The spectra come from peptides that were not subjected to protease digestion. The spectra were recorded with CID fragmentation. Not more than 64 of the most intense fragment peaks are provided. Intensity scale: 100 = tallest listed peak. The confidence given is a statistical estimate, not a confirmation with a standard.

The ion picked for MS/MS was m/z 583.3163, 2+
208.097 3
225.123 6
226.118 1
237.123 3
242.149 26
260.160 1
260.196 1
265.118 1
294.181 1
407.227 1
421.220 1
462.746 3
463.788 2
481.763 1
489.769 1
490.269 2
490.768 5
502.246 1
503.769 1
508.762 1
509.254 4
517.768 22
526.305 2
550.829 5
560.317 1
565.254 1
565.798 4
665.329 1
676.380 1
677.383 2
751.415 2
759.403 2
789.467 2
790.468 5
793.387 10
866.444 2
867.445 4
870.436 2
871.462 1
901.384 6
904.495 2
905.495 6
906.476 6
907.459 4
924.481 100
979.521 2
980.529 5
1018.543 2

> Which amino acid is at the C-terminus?
That is leucine or isoleucine (L/I).

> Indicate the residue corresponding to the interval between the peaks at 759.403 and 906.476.
The gap amounts to 147.073; the matching residue is phenylalanine (F) at residue mass 147.068.

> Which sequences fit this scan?
LQPKEYFQL, probability 98%

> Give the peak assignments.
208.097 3 unassigned
225.123 6 b2-NH3
226.118 1 int. QP
237.123 3 unassigned
242.149 26 b2
260.160 1 y2
260.196 1 unassigned
265.118 1 unassigned
294.181 1 unassigned
407.227 1 y3
421.220 1 unassigned
462.746 3 y7^2+
463.788 2 unassigned
481.763 1 unassigned
489.769 1 unassigned
490.269 2 unassigned
490.768 5 unassigned
502.246 1 unassigned
503.769 1 unassigned
508.762 1 b8-H2O^2+
509.254 4 b8-NH3^2+
517.768 22 b8^2+
526.305 2 unassigned
550.829 5 unassigned
560.317 1 unassigned
565.254 1 unassigned
565.798 4 unassigned
665.329 1 int. PKEYF
676.380 1 unassigned
677.383 2 unassigned
751.415 2 unassigned
759.403 2 b6
789.467 2 unassigned
790.468 5 unassigned
793.387 10 int. PKEYFQ
866.444 2 unassigned
867.445 4 unassigned
870.436 2 unassigned
871.462 1 unassigned
901.384 6 unassigned
904.495 2 unassigned
905.495 6 unassigned
906.476 6 b7
907.459 4 y7-NH3
924.481 100 y7
979.521 2 unassigned
980.529 5 unassigned
1018.543 2 unassigned

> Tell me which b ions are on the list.
b2, b6, b7 and b8.

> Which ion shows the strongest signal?
mz=924.481; ion=y7; description=the last 7 residues (PKEYFQL), charge 1+